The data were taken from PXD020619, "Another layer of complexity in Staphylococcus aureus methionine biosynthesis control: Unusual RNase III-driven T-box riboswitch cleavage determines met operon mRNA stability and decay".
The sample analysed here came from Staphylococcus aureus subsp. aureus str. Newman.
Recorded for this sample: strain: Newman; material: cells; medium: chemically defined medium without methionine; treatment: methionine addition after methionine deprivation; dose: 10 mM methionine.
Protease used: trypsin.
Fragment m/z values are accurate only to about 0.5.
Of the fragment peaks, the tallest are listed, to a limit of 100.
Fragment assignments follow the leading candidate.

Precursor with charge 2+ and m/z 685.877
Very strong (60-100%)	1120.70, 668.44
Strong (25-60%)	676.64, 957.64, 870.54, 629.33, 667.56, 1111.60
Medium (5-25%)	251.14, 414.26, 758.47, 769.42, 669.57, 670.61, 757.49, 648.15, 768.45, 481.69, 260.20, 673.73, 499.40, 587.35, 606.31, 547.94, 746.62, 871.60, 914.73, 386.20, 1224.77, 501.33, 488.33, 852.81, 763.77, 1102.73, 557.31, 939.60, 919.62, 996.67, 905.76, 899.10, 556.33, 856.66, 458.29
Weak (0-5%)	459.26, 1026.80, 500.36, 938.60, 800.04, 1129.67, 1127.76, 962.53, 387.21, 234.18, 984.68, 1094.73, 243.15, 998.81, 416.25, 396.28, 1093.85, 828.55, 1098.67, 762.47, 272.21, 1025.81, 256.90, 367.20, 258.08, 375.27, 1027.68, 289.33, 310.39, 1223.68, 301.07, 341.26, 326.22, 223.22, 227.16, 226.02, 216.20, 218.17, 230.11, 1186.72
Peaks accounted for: 223.22 = a(2), 243.15 = y(2)-NH3, 251.14 = b(2), 260.20 = y(2), 375.27 = y(3), 386.20 = a(3), 396.28 = b(3)-H2O, 414.26 = b(3), 488.33 = y(4), 501.33 = b(4), 587.35 = y(5), 629.33 = y(10)++, 676.64 = parent-H2O++, 870.54 = y(7), 871.60 = y(7) M+1, 939.60 = y(8)-H2O, 957.64 = y(8), 996.67 = b(8), 1111.60 = b(9), 1120.70 = y(9), 1224.77 = b(10)
Likeliest peptide: LHYSPWVIDIK
Estimated probability: 99%
Could also be: none found
Formula: C67H99N15O16
Theoretical neutral mass: 1369.7394 Da
From protein: DUF4393 domain-containing protein (NWMN_0274, A0A0H3KFS4)
Organism: Staphylococcus aureus
Measured neutral mass: 1369.739 Da